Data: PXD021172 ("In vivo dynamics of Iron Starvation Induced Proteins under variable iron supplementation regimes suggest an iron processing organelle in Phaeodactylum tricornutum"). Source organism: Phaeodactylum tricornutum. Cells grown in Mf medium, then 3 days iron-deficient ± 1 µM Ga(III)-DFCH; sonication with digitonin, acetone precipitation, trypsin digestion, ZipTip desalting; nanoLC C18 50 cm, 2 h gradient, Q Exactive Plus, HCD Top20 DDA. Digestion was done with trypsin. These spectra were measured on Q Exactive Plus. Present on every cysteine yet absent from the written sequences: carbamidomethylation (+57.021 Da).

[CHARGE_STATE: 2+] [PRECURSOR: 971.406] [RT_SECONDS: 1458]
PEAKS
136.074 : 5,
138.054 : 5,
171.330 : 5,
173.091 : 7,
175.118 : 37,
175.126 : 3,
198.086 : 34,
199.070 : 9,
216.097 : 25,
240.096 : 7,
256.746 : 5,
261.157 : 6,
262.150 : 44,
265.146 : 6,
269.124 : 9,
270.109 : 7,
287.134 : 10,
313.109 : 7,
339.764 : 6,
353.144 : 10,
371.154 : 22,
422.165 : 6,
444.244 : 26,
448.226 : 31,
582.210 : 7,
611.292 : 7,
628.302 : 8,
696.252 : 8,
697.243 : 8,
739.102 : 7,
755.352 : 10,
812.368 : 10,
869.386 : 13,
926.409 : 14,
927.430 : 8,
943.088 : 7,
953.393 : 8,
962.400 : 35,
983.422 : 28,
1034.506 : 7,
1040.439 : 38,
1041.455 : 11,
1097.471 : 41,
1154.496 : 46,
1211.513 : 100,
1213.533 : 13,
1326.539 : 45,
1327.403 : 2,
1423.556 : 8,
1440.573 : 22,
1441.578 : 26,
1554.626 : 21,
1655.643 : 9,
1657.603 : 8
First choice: QSATNNDGGGGGGGGGSYWSR
ID confidence: confident, 99%
Elemental formula: C77H112N28O32
Calculated monoisotopic mass: 1940.7997 Da
Precursor neutral mass: 1940.797 Da
Order not fixed by the main ion series: Q1-S2, G16-S17
Fragment assignments: 136.07 = imm. Y, 173.09 = internal-AT, 175.12 = y_1, 198.09 = b_2-H2O, 199.07 = b_2-NH3, 216.10 = b_2, 262.15 = y_2, 269.12 = b_3-H2O, 270.11 = b_3-NH3, 287.13 = b_3, 371.15 = b_4-NH3, 448.23 = y_3, 611.29 = y_4, 755.35 = y_6, 812.37 = y_7, 869.39 = y_8, 926.41 = y_9, 962.40 = prec-H2O++, 983.42 = y_10, 1040.44 = y_11, 1097.47 = y_12, 1154.50 = y_13, 1211.51 = y_14, 1326.54 = y_15, 1423.56 = y_16-NH3, 1440.57 = y_16, 1441.58 = y_16 13C, 1554.63 = y_17